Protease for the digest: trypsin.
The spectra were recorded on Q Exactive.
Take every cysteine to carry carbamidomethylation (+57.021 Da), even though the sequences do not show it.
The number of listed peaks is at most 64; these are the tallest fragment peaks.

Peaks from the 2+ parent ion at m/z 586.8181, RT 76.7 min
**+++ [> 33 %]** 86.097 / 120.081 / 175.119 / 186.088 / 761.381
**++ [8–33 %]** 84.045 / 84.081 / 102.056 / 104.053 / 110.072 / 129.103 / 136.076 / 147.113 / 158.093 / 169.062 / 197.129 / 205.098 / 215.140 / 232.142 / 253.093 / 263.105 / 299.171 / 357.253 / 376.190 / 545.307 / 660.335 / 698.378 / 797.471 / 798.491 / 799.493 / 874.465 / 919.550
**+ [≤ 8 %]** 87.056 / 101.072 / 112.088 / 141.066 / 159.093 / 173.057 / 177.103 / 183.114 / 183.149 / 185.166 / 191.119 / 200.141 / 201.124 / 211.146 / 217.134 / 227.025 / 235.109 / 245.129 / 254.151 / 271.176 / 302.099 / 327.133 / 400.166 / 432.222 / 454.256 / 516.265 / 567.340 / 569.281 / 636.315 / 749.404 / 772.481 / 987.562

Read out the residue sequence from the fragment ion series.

Charge 2+ and m/z 586.8181 put the neutral mass of the precursor at 1171.622 Da.

Here is the y series, read from the C-terminus and starting from water plus a proton (19.018):
y1 175.119: +156.101 = R
y2 232.142: +57.023 = G
y4 432.222: +200.080 = a gap that could be A + E
y5 545.307: +113.085 = L/I
y6 660.335: +115.028 = D
y7 761.381: +101.046 = T
y8 874.465: +113.084 = L/I
Final y -> MH+: 298.16 = a gap, left open

b series | from N-terminus | start H+ (1.007):
b2 186.088: +185.081 = a gap that could be A + N, or G + Q
b3 299.171: +113.083 = L/I

Result: <185.081>LLTDL<200.080>GR, incomplete where a mass is shown. L = Leu or Ile.

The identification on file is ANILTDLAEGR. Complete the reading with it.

185.081 Da is AN, whose residues add up to 185.080.
200.080 Da is AE, whose residues add up to 200.080.
Calculated mass 1171.620 Da; observed 1171.622 Da.

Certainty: confident
Fragment ions:
imm E-H2O	84.045
imm L/I	86.097
imm N	87.056
imm E	102.056
imm R-NH3	112.088
a2	158.093
b2-NH3	169.062
y1	175.119
b2	186.088
LT-H2O internal	197.129
LT internal	215.140
y2	232.142
a3	271.176
b3	299.171
y4	432.222
y5	545.307
y6	660.335
y7	761.381
y8	874.465
Probably co-isolated: FDLVMLAAHR [z=2] - b2 263.105, b3 376.190, y4 454.256, y5 567.340, y6 698.378